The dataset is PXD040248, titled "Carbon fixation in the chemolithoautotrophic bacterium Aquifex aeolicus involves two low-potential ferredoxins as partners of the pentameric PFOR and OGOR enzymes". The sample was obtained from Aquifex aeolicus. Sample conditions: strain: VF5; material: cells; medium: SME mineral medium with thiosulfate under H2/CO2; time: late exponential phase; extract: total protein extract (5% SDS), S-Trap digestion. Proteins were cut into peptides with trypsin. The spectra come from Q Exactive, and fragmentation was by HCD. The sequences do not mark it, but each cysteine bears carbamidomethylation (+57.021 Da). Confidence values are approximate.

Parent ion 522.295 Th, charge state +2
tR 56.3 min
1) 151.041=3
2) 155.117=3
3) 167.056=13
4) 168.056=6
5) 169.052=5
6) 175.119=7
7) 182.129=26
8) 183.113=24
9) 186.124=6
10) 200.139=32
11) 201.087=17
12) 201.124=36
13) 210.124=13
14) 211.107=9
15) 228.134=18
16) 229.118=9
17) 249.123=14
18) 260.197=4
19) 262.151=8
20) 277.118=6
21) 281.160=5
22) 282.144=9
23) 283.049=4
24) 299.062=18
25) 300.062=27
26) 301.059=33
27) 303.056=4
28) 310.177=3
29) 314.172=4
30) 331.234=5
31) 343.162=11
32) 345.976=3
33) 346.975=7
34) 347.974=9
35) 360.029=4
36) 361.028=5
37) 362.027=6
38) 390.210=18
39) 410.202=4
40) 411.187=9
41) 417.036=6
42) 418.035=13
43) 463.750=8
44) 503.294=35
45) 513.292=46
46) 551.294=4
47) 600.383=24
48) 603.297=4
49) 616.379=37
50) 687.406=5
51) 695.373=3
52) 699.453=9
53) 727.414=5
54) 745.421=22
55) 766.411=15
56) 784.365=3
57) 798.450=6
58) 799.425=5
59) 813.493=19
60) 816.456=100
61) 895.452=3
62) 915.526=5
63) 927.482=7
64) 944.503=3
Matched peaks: y1 +R 175.119, y2 +S 262.151, y3 +Q 390.210, y4 +I 503.294, y5 +I 616.379, y6 +E 745.421, y7 +A 816.456, y8 +V 915.526, b2 +QV 228.134, y6-H2O 727.414, y7-H2O 798.450, y7-NH3 799.425, b2-H2O 210.124, b2-NH3 211.107, b3-H2O 281.160, b3-NH3 282.144, b4-H2O 410.202, b4-NH3 411.187, a2 200.139, precursor-H2O++ 513.292, int AE 201.087, int AEI 314.172
Putative peptide: QVAEIIQSR 99%
PTMs: none; Formula: C44H78N14O15; Theoretical neutral mass: 1042.5771 Da; Share of listed intensity explained: 50%; Source protein: Cell division protein FtsA (ftsA, O66808); Species: Aquifex aeolicus; Precursor neutral mass: 1042.575 Da